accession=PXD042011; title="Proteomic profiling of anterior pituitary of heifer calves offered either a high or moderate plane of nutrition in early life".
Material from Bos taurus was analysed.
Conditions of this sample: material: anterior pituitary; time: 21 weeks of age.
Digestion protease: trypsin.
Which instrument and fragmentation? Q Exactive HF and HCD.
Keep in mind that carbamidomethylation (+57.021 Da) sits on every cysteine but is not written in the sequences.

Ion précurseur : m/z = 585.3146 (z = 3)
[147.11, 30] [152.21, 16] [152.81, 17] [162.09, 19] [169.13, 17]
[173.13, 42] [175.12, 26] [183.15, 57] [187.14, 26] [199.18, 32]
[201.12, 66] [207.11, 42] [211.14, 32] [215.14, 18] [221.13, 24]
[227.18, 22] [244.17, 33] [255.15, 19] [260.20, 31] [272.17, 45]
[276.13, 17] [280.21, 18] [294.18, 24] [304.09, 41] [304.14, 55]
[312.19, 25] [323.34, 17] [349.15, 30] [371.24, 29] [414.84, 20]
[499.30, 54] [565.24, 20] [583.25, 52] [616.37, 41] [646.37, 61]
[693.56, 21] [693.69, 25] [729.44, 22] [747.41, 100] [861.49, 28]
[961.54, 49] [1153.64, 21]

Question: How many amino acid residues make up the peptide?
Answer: Residues: 15.

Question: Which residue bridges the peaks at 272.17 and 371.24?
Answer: The spacing of 99.07 matches valine (V), whose residue mass is 99.07.

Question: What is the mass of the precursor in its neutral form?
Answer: By the relation M = (m/z − 1.00728) × 3, M is 1752.922 Da.

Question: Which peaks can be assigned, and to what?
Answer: 747.41: y6, 646.37: y5, 499.30: y4, 583.25: b5, 961.54: y8, 272.17: y2, 207.11: a2, 349.15: int(YGQ), 371.24: y3, 175.12: y1, 312.19: int(PLT), 294.18: int(PLT-H2O), 565.24: b5-H2O, 255.15: y2-NH3

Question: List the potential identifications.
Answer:
  FSYGQPLTLTFQVPR, 0.99

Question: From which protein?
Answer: Laminin subunit gamma 3 (LAMC3, F1N0T1), residues 554 to 568.